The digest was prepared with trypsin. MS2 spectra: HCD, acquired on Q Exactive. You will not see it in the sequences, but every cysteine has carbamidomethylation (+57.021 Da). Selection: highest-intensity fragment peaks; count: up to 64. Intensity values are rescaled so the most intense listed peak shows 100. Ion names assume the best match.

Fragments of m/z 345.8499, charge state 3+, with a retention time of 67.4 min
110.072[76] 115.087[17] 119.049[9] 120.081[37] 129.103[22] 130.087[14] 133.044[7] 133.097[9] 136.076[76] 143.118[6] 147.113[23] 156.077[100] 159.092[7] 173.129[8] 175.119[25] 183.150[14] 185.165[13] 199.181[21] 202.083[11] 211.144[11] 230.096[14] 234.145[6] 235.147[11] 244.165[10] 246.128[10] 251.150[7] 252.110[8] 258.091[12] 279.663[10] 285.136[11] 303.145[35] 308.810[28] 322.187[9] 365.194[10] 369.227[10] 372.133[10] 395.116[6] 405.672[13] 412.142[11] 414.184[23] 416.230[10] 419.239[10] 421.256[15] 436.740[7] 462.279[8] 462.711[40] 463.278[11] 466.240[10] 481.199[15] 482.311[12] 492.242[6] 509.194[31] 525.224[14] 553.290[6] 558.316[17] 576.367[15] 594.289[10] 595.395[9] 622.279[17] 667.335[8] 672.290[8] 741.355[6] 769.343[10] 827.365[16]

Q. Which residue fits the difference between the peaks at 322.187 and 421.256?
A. For a gap of 99.069, the match is valine (V), with residue mass 99.068.

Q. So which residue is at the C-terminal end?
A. That is arginine (R).

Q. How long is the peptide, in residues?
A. It has 8 residues.

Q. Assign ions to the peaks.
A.
175.119	y1 +R
322.187	y2 +F
421.256	y3 +V
558.316	y4 +H
279.663	y4 2+
436.740	y7 2+ +SNL
365.194	internal NLH
110.072	H immonium
120.081	F immonium
136.076	Y immonium

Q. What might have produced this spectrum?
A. YSNLHVFR
Estimated confidence: 99%

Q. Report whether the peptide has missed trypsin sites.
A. There are none.

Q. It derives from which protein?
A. Hexosyltransferase (CHPF, A0A8V0ZC44, Gallus gallus), residues 701 to 708.

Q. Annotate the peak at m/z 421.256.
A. The peak at m/z 421.256 is assigned to y3, which represents the last 3 residues (VFR), charge 1+.